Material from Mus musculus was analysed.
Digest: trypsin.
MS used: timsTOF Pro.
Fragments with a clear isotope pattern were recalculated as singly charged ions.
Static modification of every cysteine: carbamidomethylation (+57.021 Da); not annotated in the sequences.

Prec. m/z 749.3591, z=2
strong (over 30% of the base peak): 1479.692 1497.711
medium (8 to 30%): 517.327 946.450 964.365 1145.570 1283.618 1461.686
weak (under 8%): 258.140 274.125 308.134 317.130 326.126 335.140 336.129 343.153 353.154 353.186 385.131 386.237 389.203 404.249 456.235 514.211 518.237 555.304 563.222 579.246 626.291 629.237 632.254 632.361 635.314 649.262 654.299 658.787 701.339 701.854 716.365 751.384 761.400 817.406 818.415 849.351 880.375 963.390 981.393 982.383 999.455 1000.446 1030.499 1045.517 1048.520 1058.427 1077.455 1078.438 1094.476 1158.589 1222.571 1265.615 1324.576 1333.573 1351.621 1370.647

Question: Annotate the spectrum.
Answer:
404.25 y3
517.33 y4
632.36 y5
761.40 y6
1048.52 y9
1145.57 y10
353.15 b3
579.25 b5
981.39 b9
1094.48 b10
1222.57 b11
1351.62 b12
258.14 y2-H2O
386.24 y3-H2O
1030.50 y9-H2O
1265.62 y11-NH3
335.14 b3-H2O
336.13 b3-NH3
649.26 b6-NH3
849.35 b8-NH3
963.39 b9-H2O
964.37 b9-NH3
1077.46 b10-NH3
1497.71 p
514.21 internal PESAE
629.24 internal PESAED

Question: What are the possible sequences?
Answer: QSHPESAEDLKEK, probability 99%

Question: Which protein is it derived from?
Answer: Spectrin alpha chain, non-erythrocytic 1 (Sptan1, P16546), residues 1301 to 1313.